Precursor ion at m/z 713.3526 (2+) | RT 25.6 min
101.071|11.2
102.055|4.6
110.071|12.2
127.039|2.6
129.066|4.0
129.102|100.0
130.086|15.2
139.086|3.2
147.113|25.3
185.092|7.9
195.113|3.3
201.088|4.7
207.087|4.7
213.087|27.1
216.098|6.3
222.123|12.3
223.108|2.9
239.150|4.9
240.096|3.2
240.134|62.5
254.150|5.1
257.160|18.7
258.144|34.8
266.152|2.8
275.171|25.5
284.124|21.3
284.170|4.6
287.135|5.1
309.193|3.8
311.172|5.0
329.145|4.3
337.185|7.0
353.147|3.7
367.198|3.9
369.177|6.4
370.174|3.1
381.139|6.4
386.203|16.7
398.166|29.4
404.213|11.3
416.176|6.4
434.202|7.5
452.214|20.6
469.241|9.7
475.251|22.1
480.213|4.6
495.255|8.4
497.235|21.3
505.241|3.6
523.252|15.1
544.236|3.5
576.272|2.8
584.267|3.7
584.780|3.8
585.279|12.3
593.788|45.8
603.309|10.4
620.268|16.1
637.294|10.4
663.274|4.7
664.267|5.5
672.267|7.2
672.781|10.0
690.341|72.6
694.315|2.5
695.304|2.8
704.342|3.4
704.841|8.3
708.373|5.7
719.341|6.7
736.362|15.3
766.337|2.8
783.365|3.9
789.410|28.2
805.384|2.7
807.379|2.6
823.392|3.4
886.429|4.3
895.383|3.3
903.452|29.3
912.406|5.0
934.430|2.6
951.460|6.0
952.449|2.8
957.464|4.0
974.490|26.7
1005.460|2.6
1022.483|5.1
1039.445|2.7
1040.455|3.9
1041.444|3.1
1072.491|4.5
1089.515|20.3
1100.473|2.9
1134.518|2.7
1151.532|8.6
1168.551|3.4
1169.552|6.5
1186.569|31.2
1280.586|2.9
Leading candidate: [-17.0265]-QKPDANVSQAEQK, secure
Modified residues: cyclisation to pyroglutamate on the N-terminus
Elemental formula: C59H96N18O23
Monoisotopic mass: 1424.6896 Da
Explained intensity: 85%
Bond coverage: 11 of 12
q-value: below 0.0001
Species: Drosophila melanogaster
Measured neutral mass: 1424.691 Da
Residues the ladder does not order: Q1-K2
Marked peaks: 147.113 [y1] | 275.171 [y2] | 404.213 [y3] | 475.251 [y4] | 603.309 [y5] | 690.341 [y6] | 789.410 [y7] | 903.452 [y8] | 974.490 [y9] | 1089.515 [y10] | 1186.569 [y11] | 593.788 [y11^2+] | 240.134 [b2] | 337.185 [b3] | 452.214 [b4] | 523.252 [b5] | 637.294 [b6] | 736.362 [b7] | 823.392 [b8] | 951.460 [b9] | 1022.483 [b10] | 1151.532 [b11] | 576.272 [b11^2+] | 129.102 [y1-18] | 130.086 [y1-17] | 257.160 [y2-18] | 258.144 [y2-17] | 386.203 [y3-18] | 886.429 [y8-17] | 957.464 [y9-17] | 1072.491 [y10-17] | 1168.551 [y11-18] | 1169.552 [y11-17] | 584.780 [y11-18^2+] | 585.279 [y11-17^2+] | 222.123 [b2-18] | 223.108 [b2-17] | 434.202 [b4-18] | 505.241 [b5-18] | 620.268 [b6-17] | 719.341 [b7-17] | 805.384 [b8-18] | 934.430 [b9-17] | 1005.460 [b10-17] | 309.193 [a3] | 495.255 [a5] | 704.342 [precursor-18^2+] | 704.841 [precursor-17^2+] | 185.092 [int. PD-28] | 201.088 [int. AE] | 213.087 [int. PD] | 216.098 [int. SQ] | 284.124 [int. PDA] | 287.135 [int. SQA] | 329.145 [int. QAE] | 398.166 [int. PDAN] | 416.176 [int. SQAE] | 497.235 [int. PDANV] | 584.267 [int. PDANVS] | 101.071 [immonium Q] | 102.055 [immonium E]

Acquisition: The sample analysed here came from Drosophila melanogaster. The protease here was trypsin. MS instrument: Q Exactive | fragmentation: HCD.